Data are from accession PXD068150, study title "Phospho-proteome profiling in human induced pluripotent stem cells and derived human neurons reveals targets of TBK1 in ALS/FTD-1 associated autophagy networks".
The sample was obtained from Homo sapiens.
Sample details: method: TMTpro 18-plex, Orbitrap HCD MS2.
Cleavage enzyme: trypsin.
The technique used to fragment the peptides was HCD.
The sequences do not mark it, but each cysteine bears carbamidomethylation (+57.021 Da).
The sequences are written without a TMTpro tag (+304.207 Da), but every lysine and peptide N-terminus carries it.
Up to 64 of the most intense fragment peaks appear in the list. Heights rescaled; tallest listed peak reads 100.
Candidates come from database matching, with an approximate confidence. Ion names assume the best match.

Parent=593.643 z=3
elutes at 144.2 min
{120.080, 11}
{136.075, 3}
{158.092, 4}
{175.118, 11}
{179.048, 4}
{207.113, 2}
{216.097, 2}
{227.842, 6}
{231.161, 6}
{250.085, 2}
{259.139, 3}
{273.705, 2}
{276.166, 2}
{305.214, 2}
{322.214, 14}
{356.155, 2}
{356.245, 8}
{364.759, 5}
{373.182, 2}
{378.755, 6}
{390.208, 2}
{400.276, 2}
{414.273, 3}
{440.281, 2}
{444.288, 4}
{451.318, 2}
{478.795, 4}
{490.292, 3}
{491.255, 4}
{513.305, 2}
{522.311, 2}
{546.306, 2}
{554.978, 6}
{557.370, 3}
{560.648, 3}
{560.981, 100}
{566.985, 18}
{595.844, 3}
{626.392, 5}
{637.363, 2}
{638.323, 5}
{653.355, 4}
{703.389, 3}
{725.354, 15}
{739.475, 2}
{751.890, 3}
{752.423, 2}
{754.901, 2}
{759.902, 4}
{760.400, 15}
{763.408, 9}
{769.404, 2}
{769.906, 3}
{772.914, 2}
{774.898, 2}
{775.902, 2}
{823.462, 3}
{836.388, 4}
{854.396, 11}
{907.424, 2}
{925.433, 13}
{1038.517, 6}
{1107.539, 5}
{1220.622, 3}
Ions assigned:
560.98	precursor-H3PO4+++
725.35	y6+
322.21	b3-H3PO4++
925.43	y8+
854.40	y7+
120.08	Imm-F
175.12	y1+
231.16	b1++
1038.52	y9+
378.76	b4-H3PO4++
638.32	y5+
1107.54	y10-H3PO4+
158.09	y1-NH3+
491.26	y4+
478.80	b6-H3PO4++
836.39	y7-H2O+
259.14	y2-NH3+
1220.62	y11-H3PO4+
595.84	b8-H3PO4++
703.39	b10-H3PO4++
414.27	b5-H3PO4++
557.37	b2-NH3+
522.31	b7-H3PO4++
276.17	y2+
305.21	cleaved tag
390.21	y3+
216.10	internal TN
373.18	y3-NH3+
907.42	y8-H2O+
Proposed sequence: RLS(+79.97)LAESFTNTR (almost certain, 99%)
Mods: phosphorylation on S3
Elemental formula: C67[13C]7H125N20[15N]2O26P
Calculated monoisotopic mass: 1777.9049 Da
Matched intensity: 64%
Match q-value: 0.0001
Protein: Trafficking kinesin-binding protein 1 (TRAK1, Q9UPV9)
Protein's organism: Homo sapiens